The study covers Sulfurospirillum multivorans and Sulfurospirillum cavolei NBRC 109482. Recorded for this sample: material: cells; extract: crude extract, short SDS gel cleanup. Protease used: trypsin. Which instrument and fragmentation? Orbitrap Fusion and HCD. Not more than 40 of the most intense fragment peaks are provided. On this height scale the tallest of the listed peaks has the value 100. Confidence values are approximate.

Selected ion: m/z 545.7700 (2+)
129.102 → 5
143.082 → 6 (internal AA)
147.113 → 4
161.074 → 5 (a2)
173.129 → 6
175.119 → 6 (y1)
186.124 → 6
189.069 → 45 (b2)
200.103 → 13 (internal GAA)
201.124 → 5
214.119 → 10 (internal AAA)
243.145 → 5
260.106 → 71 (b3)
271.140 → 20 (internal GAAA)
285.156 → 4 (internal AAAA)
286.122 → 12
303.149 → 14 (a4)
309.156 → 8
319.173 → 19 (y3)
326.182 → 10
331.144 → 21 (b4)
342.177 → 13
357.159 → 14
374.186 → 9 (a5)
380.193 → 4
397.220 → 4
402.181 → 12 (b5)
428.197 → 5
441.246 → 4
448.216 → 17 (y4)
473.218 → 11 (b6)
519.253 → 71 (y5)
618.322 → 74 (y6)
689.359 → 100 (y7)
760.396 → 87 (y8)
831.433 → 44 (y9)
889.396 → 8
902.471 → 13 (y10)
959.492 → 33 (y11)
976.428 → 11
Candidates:
#1 MGAAAAVAESGR (confidence 99%)
Molecular formula: C43H75N15O16S
Precursor mass error: +1.6 ppm
Matched intensity: 85%
Backbone bonds with an ion: 10 of 11
Protein's organism: Sulfurospirillum multivorans
Order not fixed by the main ion series: S10-G11